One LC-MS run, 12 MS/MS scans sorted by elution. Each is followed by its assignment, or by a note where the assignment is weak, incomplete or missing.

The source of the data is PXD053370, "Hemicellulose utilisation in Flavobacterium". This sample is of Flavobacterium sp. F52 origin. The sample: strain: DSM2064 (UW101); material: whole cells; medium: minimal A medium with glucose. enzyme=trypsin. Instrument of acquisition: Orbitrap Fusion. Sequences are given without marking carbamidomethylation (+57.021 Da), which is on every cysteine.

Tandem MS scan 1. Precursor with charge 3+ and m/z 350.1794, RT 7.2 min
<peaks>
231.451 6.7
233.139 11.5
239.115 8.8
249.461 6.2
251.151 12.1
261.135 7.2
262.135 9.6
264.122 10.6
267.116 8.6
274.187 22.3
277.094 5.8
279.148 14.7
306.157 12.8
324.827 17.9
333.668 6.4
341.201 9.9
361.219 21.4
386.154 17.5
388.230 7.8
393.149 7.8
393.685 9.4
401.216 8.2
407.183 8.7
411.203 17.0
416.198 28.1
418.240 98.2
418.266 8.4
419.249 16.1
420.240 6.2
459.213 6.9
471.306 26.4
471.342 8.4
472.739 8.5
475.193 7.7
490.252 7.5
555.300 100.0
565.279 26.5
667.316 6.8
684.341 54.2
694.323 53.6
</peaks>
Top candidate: NLHEHGSVR, probability 99%
Elemental formula: C43H69N17O14
Explained peaks: 251.151 [LH internal], 274.187 [y2], 333.668 [y6-18(2+)], 361.219 [y3], 401.216 [y4-17], 411.203 [y7(2+)], 418.240 [y4], 555.300 [y5], 667.316 [y6-17], 684.341 [y6]

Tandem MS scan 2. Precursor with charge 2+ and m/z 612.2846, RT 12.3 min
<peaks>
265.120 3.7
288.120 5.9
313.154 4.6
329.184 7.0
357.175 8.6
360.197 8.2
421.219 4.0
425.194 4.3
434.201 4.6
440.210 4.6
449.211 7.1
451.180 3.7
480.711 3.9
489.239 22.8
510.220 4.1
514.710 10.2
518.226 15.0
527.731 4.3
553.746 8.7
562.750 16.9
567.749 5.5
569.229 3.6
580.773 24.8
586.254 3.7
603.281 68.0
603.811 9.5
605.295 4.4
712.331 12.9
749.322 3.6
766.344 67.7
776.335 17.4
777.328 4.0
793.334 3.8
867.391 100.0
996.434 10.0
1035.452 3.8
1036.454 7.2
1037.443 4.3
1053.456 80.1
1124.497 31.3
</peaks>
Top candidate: VAGETYNENAR, probability 99%
Elemental formula: C50H78N16O20
Explained peaks: 288.120 [GET internal], 357.175 [b4], 360.197 [y3], 425.194 [y7-18(2+)], 434.201 [y7(2+)], 440.210 [b5-18], 451.180 [GETY internal], 489.239 [y4], 518.226 [y9-18(2+)], 553.746 [y10-18(2+)], 562.750 [y10(2+)], 586.254 [y5-17], 603.281 [y5], 749.322 [y6-17], 766.344 [y6], 867.391 [y7], 996.434 [y8], 1035.452 [y9-18], 1053.456 [y9], 1124.497 [y10]

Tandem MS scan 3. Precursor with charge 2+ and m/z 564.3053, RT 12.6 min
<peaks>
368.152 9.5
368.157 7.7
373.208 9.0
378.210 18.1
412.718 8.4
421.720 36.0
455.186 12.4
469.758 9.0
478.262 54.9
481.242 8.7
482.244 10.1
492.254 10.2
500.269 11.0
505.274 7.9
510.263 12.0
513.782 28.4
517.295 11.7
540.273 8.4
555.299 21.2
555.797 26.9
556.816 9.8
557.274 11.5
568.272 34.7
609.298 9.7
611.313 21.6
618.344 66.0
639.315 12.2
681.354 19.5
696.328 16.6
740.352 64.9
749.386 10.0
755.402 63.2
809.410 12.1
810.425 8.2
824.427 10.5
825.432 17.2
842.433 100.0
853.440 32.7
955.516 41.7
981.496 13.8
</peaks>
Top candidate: TALSHTEIQK, probability 99%
Elemental formula: C48H82N14O17
Explained peaks: 368.157 [HTE internal], 373.208 [b4], 412.718 [y7-18(2+)], 421.720 [y7(2+)], 455.186 [SHTE internal], 478.262 [y8(2+)], 481.242 [HTEI internal], 482.244 [b9-18(2+)], 492.254 [b5-18], 500.269 [y4-17], 510.263 [b5], 513.782 [y9(2+)], 517.295 [y4], 555.299 [precursor-18(2+)], 555.797 [precursor-18(2+) iso1], 611.313 [b6], 618.344 [y5], 740.352 [b7], 755.402 [y6], 824.427 [y7-18], 842.433 [y7], 853.440 [b8], 955.516 [y8], 981.496 [b9]

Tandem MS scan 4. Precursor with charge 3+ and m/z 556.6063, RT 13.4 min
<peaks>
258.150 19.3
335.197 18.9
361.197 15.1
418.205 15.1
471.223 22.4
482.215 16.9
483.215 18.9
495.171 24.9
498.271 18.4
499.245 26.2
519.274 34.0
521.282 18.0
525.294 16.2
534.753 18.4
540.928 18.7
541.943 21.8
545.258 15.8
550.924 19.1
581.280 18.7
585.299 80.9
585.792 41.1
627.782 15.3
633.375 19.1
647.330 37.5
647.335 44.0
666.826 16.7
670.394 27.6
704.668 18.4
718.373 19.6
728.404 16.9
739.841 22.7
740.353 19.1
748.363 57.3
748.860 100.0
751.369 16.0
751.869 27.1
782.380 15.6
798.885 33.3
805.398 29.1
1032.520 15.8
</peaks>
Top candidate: ATYYHGGLSAQEKDK, probability 99%
Elemental formula: C73H110N20O25
Explained peaks: 499.245 [y13(3+)], 519.274 [y4], 550.924 [precursor-17(3+)], 585.299 [y11(2+)], 647.335 [y5], 666.826 [y12(2+)], 718.373 [y6], 739.841 [y13-17(2+)], 748.363 [y13(2+)], 748.860 [y13(2+) iso1], 798.885 [y14(2+)], 805.398 [y7], 1032.520 [y10]

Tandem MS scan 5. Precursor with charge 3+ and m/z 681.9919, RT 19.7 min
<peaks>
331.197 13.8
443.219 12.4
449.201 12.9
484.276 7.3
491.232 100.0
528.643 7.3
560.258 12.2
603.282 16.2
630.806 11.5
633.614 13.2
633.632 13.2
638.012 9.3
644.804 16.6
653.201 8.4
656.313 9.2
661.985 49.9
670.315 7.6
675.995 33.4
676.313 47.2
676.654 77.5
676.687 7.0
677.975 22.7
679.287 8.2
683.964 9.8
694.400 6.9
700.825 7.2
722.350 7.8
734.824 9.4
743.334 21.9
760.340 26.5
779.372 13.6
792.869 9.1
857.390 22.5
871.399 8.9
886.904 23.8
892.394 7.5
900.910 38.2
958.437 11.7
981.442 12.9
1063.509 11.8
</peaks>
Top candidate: FRYNREDHFYGVESPK, probability 90%
Elemental formula: C93H130N26O27
Explained peaks: 331.197 [y3], 443.219 [y4-17], 449.201 [YGVE internal], 491.232 [b7(2+)], 675.995 [precursor-18(3+)], 676.313 [precursor-17(3+)], 734.824 [b11-17(2+)], 743.334 [b11(2+)], 792.869 [b12(2+)], 857.390 [b13(2+)], 892.394 [b14-17(2+)], 900.910 [b14(2+)], 981.442 [b7], 1063.509 [y9]

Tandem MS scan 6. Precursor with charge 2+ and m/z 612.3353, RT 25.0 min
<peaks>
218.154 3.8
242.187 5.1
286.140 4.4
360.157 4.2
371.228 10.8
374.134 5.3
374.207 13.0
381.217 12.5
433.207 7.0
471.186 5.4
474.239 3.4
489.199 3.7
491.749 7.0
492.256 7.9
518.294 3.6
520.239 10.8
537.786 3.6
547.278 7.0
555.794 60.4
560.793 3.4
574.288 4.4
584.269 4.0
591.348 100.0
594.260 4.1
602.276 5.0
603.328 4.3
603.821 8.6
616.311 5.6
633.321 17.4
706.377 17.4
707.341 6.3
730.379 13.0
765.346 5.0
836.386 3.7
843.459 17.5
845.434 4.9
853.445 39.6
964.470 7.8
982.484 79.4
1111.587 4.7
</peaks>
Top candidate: LKEFDPIYAK, probability 99%
Elemental formula: C59H90N12O16
Explained peaks: 242.187 [b2], 360.157 [FDP internal], 371.228 [b3], 374.207 [PIY internal], 381.217 [y3], 489.199 [EFDP internal], 491.749 [y8(2+)], 518.294 [b4], 520.239 [KEFD internal], 547.278 [y9-17(2+)], 555.794 [y9(2+)], 591.348 [y5], 603.328 [precursor-18(2+)], 603.821 [precursor-17(2+)], 633.321 [b5], 706.377 [y6], 730.379 [b6], 843.459 [b7], 853.445 [y7], 964.470 [y8-18], 982.484 [y8]

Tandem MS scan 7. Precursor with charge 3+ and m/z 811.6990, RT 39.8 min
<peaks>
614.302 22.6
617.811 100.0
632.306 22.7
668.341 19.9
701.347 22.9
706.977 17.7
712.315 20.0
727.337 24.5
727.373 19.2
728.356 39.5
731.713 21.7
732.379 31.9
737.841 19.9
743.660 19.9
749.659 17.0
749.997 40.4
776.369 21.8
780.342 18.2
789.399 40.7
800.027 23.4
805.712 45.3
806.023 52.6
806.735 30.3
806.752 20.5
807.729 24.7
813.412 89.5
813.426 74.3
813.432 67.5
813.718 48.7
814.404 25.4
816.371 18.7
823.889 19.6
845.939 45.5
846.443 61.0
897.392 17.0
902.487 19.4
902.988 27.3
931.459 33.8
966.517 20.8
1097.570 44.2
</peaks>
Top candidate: SVENKDDMDFIQHFSFMNTK, probability 60%
Explained peaks: 617.811 [y10-18(2+)], 727.337 [y6], 780.342 [b13(2+)], 805.712 [precursor-18(3+)], 806.023 [precursor-17(3+)], 897.392 [b15(2+)]

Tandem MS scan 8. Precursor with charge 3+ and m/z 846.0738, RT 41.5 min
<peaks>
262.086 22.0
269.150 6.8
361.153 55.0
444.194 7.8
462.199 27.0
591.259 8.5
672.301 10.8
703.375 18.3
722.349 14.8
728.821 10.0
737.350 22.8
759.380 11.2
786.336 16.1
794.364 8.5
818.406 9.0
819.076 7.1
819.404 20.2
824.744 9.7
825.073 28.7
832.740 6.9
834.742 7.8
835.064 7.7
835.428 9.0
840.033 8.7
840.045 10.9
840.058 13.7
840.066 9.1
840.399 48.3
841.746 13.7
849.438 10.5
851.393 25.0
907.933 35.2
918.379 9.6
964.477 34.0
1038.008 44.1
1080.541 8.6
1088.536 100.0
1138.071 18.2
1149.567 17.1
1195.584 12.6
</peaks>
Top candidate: M[Oxidation]NVTFLLNNPEHTETFDALWK, probability 90%
Elemental formula: C115H170N28O35S
Explained peaks: 262.086 [b2], 361.153 [b3], 444.194 [b4-18], 462.199 [b4], 591.259 [b5-18], 722.349 [b6], 737.350 [y12(2+)], 794.364 [y13(2+)], 818.406 [b7-17], 824.744 [precursor-64(3+)], 835.428 [b7], 840.066 [precursor-18(3+)], 840.399 [precursor-17(3+)], 851.393 [y14(2+)], 907.933 [y15(2+)], 964.477 [y16(2+)], 1038.008 [y17(2+)], 1088.536 [y18(2+)], 1138.071 [y19(2+)]

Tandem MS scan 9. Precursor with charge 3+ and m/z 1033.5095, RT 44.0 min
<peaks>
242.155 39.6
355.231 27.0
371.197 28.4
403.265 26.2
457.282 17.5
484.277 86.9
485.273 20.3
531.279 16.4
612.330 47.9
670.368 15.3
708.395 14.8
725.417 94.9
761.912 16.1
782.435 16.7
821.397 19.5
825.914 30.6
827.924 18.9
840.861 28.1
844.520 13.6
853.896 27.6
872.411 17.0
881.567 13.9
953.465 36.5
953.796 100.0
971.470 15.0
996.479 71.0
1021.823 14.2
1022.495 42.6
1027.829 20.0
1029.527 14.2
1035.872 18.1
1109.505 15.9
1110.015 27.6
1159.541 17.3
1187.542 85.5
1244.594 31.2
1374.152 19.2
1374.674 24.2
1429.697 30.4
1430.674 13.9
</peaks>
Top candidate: LQLEQLGVCEFMEQSEFADGISALAGKK, probability 90%
Elemental formula: C135H216N34O45S2
Explained peaks: 355.231 [b3], 403.265 [y4], 484.277 [b4], 612.330 [b5], 708.395 [b6-17], 725.417 [b6], 782.435 [b7], 825.914 [y16(2+)], 844.520 [y9], 1027.829 [precursor-17(3+)], 1109.505 [y20(2+)], 1110.015 [y20(2+) iso1], 1187.542 [y22(2+)], 1430.674 [b12-18]

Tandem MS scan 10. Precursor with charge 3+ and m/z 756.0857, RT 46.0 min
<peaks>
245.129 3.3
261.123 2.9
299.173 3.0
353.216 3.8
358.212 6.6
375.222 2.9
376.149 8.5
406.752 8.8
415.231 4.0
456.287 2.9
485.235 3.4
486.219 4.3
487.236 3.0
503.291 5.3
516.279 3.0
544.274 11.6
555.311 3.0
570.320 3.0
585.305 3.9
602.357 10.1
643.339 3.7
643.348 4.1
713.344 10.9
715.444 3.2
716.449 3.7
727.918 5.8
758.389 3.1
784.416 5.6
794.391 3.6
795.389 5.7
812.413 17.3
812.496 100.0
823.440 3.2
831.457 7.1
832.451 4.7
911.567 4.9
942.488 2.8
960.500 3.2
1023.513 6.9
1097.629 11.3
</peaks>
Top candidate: NLAADLDVPFLGEVPIVQSIR, probability 99%
Elemental formula: C103H168N26O31
Explained peaks: 245.129 [PF internal], 299.173 [b3], 358.212 [y3-17], 406.752 [y7(2+)], 415.231 [PFLG internal], 456.287 [y8(2+)], 485.235 [b5], 503.291 [y4], 544.274 [PFLGE internal], 602.357 [y5], 643.348 [PFLGEV internal], 713.344 [b7], 715.444 [y6], 727.918 [y13(2+)], 784.416 [a8], 795.389 [b8-17], 812.413 [b8], 812.496 [y7], 911.567 [y8], 1097.629 [y10]

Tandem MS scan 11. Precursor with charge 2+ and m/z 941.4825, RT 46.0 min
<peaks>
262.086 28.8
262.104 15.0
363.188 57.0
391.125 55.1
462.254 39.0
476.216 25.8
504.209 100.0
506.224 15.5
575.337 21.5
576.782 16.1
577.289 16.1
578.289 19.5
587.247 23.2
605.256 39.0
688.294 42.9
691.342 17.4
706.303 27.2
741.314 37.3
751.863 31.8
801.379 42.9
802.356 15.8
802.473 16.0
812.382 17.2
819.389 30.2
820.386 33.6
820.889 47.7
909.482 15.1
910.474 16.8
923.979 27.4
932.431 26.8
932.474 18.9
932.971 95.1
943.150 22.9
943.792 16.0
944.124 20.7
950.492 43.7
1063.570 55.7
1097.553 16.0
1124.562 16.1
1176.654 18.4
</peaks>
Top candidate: M[Oxidation]NEITTILNNFLVDTK, probability 99%
Elemental formula: C82H136N20O28S
Explained peaks: 262.086 [b2], 363.188 [y3], 391.125 [b3], 462.254 [y4], 476.216 [a4], 504.209 [b4], 575.337 [y5], 587.247 [b5-18], 605.256 [b5], 688.294 [b6-18], 706.303 [b6], 801.379 [b7-18], 802.356 [b7-17], 819.389 [b7], 909.482 [precursor-64(2+)], 932.474 [b8], 932.971 [precursor-17(2+)], 950.492 [y8], 1063.570 [y9], 1176.654 [y10]

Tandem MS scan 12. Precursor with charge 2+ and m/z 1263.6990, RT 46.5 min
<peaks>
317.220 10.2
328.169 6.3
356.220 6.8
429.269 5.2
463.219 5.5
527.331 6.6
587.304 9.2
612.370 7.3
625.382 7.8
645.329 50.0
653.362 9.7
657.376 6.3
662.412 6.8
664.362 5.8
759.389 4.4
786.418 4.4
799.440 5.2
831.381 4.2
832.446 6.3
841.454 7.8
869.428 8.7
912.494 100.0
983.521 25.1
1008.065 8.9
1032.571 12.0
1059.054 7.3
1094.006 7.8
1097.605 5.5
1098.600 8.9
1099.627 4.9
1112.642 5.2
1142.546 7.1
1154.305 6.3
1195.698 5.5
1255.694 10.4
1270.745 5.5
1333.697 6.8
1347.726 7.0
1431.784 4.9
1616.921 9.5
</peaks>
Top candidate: SSLGLAYGLGLADLVLAPAVPSNTAR, probability 60%
Explained peaks: 645.329 [y6], 912.494 [y9], 983.521 [y10], 1032.571 [b11], 1195.698 [y12]